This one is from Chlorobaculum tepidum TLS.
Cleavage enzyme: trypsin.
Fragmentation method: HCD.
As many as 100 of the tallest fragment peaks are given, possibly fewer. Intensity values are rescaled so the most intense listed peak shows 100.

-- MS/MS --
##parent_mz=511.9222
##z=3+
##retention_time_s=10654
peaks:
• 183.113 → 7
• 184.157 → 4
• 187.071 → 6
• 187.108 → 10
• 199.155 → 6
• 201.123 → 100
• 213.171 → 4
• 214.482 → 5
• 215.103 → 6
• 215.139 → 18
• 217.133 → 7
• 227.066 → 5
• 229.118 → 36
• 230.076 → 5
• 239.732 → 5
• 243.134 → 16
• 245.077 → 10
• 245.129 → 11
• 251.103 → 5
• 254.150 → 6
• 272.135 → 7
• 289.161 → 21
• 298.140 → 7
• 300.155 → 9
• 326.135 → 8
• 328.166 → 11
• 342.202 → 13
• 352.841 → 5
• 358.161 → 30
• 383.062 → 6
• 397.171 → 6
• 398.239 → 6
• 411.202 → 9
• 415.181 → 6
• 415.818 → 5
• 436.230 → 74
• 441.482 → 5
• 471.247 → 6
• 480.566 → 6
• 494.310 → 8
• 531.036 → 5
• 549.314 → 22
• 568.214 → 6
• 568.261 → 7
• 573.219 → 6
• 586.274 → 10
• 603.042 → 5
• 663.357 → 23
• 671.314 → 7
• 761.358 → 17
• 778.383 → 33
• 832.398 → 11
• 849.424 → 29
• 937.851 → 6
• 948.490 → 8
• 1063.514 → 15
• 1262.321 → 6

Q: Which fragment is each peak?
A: 289.161: y2 +NR, 436.230: y3 +F, 549.314: y4 +L, 663.357: y5 +N, 778.383: y6 +D, 849.424: y7 +A, 948.490: y8 +V, 1063.514: y9 +D, 229.118: b2 +DI, 342.202: b3 +L, 471.247: b4 +E, 586.274: b5 +D, 272.135: y2-NH3, 761.358: y6-NH3, 832.398: y7-NH3, 568.261: b5-H2O, 201.123: a2, 187.071: internal AD, 187.108: internal DV-CO, 215.103: internal DV, 215.139: internal LE-CO, 227.066: internal ED-H2O, 230.076: internal DN, 243.134: internal LE, 245.077: internal ED, 358.161: internal LED, 415.181: internal EDVA

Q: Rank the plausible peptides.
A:
1. DILEDVADNLFNR [0.99]

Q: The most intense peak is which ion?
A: The ion a2 gives the peak at m/z 201.123; it corresponds to the first 2 residues (DI), charge 1+, minus CO.

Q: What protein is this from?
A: Sulfur oxidation protein SoxB (soxB, Q8KDM5), residues 504 to 516.

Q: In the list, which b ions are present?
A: b2, b3, b4 and b5.

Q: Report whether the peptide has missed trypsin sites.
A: Count: 0.